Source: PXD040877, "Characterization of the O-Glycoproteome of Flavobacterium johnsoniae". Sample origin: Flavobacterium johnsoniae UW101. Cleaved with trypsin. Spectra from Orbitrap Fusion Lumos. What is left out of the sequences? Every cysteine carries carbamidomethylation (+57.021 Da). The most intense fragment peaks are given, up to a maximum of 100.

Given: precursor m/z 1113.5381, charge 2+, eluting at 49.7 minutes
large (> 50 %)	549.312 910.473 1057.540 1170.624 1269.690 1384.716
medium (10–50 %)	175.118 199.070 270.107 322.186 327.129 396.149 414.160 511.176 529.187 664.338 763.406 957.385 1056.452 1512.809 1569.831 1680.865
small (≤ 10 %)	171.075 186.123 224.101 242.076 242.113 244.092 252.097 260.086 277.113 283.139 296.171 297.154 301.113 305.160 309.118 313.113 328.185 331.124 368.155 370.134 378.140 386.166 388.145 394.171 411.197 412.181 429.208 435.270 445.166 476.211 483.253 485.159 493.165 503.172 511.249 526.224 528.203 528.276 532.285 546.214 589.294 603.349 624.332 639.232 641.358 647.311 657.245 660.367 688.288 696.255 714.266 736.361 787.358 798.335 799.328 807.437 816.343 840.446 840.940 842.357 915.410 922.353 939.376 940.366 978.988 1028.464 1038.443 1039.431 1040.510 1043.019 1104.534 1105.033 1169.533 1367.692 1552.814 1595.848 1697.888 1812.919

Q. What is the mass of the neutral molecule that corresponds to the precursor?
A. 2225.062 Da, found by subtracting 1.00728 from the m/z and multiplying the difference by 2.

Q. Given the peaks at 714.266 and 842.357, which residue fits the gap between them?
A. The peaks are 128.091 apart, matching lysine (K) with residue mass 128.095.

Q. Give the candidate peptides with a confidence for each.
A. [Delta:H(2)C(2)]-DGAGSDQGKDVLFFVDNIFR
Reliability: probable

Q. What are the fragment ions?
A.
* 549.312 = y4
* 1057.540 = y8
* 1170.624 = y9
* 1384.716 = y11
* 910.473 = y7
* 1269.690 = y10
* 1569.831 = y13
* 199.070 = b2
* 270.107 = b3
* 664.338 = y5
* 763.406 = y6
* 327.129 = b4
* 957.385 = b10
* 175.118 = y1
* 1512.809 = y12
* 322.186 = y2
* 529.187 = b6
* 414.160 = b5
* 396.149 = b5-H2O
* 511.176 = b6-H2O
* 1056.452 = b11
* 1680.865 = y14-NH3
* 305.160 = y2-NH3
* 242.113 = a3
* 171.075 = a2
* 1043.019 = y19(2+)
* 388.145 = int(GSDQ)
* 244.092 = int(DQ)
* 939.376 = b10-H2O
* 532.285 = y4-NH3
* 940.366 = b10-NH3
* 435.270 = y3
* 714.266 = b8
* 1697.888 = y14
* 331.124 = int(SDQ)
* 657.245 = b7
* 1169.533 = b12
* 1028.464 = a11
* 1105.033 = precursor-NH3(2+)
* 840.940 = y14-NH3(2+)
* 1367.692 = y11-NH3
* 328.185 = int(DVL)
* 1812.919 = y15
* 186.123 = int(GK)
* 696.255 = b8-H2O
* 386.166 = a5
* 242.076 = int(GSD-H2O)
* 301.113 = int(DQG)
* 840.446 = y14-H2O(2+)
* 429.208 = int(DQGK)
* 309.118 = b4-H2O
* 252.097 = b3-H2O
* 978.988 = y17(2+)
* 313.113 = int(SDQ-H2O)
* 1104.534 = precursor-H2O(2+)
* 1040.510 = y8-NH3
* 639.232 = b7-H2O
* 260.086 = int(GSD)
* 647.311 = y5-NH3
* 1552.814 = y13-NH3
* 1039.431 = b11-NH3
* 476.211 = int(FVDN)
* 1038.443 = b11-H2O
* 842.357 = b9

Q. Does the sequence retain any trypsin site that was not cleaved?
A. Missed cleavages: 1; C-terminal to K9.